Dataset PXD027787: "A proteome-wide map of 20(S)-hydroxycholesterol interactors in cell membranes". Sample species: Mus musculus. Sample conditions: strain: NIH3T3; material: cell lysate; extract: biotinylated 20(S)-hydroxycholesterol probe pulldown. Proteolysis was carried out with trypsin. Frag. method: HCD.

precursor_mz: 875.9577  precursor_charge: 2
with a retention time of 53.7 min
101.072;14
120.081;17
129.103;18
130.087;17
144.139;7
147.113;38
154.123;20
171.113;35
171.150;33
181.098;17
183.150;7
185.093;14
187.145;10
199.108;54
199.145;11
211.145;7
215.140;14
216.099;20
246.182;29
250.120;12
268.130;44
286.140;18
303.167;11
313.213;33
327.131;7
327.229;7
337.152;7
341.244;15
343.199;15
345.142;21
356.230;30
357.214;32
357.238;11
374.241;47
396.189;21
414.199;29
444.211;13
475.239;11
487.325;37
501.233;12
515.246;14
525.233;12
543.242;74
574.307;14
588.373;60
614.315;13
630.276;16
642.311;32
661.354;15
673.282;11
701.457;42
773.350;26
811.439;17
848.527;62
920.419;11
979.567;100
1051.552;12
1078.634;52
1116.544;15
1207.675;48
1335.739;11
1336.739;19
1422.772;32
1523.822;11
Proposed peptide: unidentified
Observed mass: 1749.901 Da